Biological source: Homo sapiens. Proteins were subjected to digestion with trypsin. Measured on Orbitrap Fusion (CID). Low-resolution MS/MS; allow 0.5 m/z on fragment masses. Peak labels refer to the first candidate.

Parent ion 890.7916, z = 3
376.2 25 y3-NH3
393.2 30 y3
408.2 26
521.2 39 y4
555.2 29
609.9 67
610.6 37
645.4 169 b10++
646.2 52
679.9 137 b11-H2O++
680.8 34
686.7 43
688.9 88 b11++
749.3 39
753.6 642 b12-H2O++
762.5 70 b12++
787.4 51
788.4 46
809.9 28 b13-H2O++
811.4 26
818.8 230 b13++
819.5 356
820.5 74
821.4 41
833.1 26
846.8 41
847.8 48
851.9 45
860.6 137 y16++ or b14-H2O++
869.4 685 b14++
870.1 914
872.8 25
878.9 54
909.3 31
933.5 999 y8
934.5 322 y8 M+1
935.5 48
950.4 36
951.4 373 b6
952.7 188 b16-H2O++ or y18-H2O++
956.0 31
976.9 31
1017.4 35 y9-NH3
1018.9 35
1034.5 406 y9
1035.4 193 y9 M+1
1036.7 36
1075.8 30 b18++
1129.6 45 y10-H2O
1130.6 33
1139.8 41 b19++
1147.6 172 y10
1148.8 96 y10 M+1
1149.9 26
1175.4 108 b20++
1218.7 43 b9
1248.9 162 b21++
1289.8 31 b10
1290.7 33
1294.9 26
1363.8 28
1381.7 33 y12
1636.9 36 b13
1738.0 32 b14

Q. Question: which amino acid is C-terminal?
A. Arginine (R).

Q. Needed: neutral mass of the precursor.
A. Using (m/z − 1.00728) × 3, the mass is 2669.353 Da.

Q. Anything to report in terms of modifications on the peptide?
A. Yes, the peptide carries a TMT 6/10/11-plex tag on the N-terminus.

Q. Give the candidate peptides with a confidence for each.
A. (+229.16)-QPMYAMPGLASFLTPSDLQAFR
Match confidence: 0.99
Other candidates: none

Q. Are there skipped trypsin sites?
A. None present.

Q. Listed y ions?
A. y3, y4, y8, y9, y10 and y12.